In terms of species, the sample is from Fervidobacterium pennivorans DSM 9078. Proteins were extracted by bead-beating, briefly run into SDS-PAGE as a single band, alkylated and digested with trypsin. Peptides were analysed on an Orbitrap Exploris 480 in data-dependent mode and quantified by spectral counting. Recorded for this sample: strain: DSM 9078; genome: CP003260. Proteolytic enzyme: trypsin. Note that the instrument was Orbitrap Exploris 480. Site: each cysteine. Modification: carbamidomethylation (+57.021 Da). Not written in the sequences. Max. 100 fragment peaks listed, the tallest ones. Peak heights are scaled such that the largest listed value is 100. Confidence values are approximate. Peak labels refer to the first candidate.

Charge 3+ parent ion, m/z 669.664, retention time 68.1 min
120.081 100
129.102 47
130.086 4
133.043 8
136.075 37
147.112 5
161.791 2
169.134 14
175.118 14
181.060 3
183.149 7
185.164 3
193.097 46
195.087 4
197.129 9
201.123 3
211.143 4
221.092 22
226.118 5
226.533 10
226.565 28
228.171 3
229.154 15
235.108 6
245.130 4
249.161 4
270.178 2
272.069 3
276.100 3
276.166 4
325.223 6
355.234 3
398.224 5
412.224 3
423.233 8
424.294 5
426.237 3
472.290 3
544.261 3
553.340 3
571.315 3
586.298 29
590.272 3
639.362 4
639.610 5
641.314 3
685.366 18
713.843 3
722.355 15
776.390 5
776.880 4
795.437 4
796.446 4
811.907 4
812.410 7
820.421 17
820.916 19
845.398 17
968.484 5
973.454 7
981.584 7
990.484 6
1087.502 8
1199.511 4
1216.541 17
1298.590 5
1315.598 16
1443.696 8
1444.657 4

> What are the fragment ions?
{"immonium F": 120.081, "immonium C(cam)": 133.043, "immonium Y": 136.075, "internal-PV-CO": 169.134, "y1": 175.118, "a2": 193.097, "internal-PV": 197.129, "b2": 221.092, "internal-VK": 228.171, "internal-FP": 245.130, "y2": 276.166, "internal-PVK": 325.223, "y3": 423.233, "internal-PVKV": 424.294, "internal-FPVK": 472.290, "y4": 586.298, "y5": 685.366, "y11-NH3++": 713.843, "y11++": 722.355, "y13-NH3++": 811.907, "y13-NH3++ M+1": 812.410, "y13++": 820.421, "y13++ M+1": 820.916, "y6": 845.398, "y7": 973.454, "y8": 1087.502, "y9-NH3": 1199.511, "y9": 1216.541, "y10-NH3": 1298.590, "y10": 1315.598, "y11": 1443.696}

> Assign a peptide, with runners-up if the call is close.
GYFPVKVENQCVYFTR (prob. 0.99)

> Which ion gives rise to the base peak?
For m/z 120.081, the assignment is immonium F: the immonium ion of phenylalanine.